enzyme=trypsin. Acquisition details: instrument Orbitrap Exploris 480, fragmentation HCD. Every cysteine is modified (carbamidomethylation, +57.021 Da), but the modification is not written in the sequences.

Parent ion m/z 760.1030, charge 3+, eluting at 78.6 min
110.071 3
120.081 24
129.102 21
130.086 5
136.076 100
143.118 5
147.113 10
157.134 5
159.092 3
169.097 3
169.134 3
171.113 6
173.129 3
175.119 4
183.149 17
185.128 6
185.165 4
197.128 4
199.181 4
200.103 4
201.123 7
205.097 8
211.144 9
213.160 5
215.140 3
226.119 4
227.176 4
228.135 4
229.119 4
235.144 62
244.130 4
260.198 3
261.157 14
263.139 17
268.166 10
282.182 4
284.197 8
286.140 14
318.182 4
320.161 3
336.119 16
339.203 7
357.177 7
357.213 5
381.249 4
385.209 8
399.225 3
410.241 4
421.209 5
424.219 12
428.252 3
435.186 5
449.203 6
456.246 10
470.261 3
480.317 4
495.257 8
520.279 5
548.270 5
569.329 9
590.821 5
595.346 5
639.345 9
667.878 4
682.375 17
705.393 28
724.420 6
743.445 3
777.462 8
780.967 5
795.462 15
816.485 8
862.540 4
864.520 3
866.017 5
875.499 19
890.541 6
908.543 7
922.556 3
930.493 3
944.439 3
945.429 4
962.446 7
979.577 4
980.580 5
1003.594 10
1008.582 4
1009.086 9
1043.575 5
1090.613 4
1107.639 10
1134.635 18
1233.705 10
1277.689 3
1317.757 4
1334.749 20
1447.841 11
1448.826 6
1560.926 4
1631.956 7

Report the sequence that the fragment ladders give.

Precursor record: m/z 760.1030 | charge 3+ | neutral mass 2277.287 Da.

y series, reading in from the C-terminus, initial value water plus a proton (19.018):
y1 147.113: +128.095 = K
y2 261.157: +114.044 = N
y3 424.219: +163.062 = Y
y4 495.257: +71.038 = A
y6 705.393: +210.136 = a gap that fits L/I + P (order open)
y8 875.499: +170.106 = a gap that fits A + V, or G + L/I (order open)
y9 1003.594: +128.095 = K
y10 1134.635: +131.041 = M
y11 1233.705: +99.070 = V
y12 1334.749: +101.044 = T
y13 1447.841: +113.092 = L/I
y14 1560.926: +113.085 = L/I
y15 1631.956: +71.030 = A
MH+ - last y ion: 646.34 = an unread stretch

In the b series, reading runs from the N-terminus and begins at a proton (1.007):
b2 263.139: +262.132 = a gap that fits V + Y (order open)
b3 320.161: +57.022 = G
b4 435.186: +115.025 = D
b5 548.270: +113.084 = L/I

The complement of y 1631.956 lies 99.08 from b 548.270: V

Reading, N- to C-terminus: [gap 262.132]GDLVALLTVMK[gap 170.106][gap 210.136]AYNK (unresolved stretches are given as masses). L = Leu or Ile.

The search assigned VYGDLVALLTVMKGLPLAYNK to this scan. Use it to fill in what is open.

The gap of 262.132 is VY, calculated 262.132.
The gap of 170.106 is GL, calculated 170.106.
The gap of 210.136 is PL, calculated 210.137.
The whole peptide comes to 2277.281 Da, against 2277.287 measured.

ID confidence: 99%
Peaks accounted for:
y1-H2O: 129.102
y1-NH3: 130.086
imm(Y): 136.076
internal-VA-CO: 143.118
y1: 147.113
internal-AL-CO: 157.134
internal-VA: 171.113
internal-TV-CO: 173.129
internal-LP-CO: 183.149
internal-AL: 185.128
internal-LV-CO: 185.165
internal-LT-H2O: 197.128
internal-LL-CO: 199.181
internal-TV: 201.123
internal-LP: 211.144
internal-LV: 213.160
internal-LT: 215.140
internal-LL: 227.176
internal-DL: 229.119
a2: 235.144
y2-NH3: 244.130
y2: 261.157
b2: 263.139
internal-GLP: 268.166
internal-PLA: 282.182
internal-LVA: 284.197
internal-GDL: 286.140
b3: 320.161
internal-YGD: 336.119
internal-GLPL: 381.249
internal-GDLV: 385.209
internal-DLVA: 399.225
y3: 424.219
b4: 435.186
internal-YGDL: 449.203
y4: 495.257
a5: 520.279
b5: 548.270
y12++: 667.878
y6: 705.393
y13++: 724.420
y14++: 780.967
y15++: 816.485
y16++: 866.017
y8: 875.499
y17++: 922.556
y9: 1003.594
y19++: 1008.582
y19++ iso1: 1009.086
y10: 1134.635
y11: 1233.705
y12: 1334.749
y13: 1447.841
y14: 1560.926
y15: 1631.956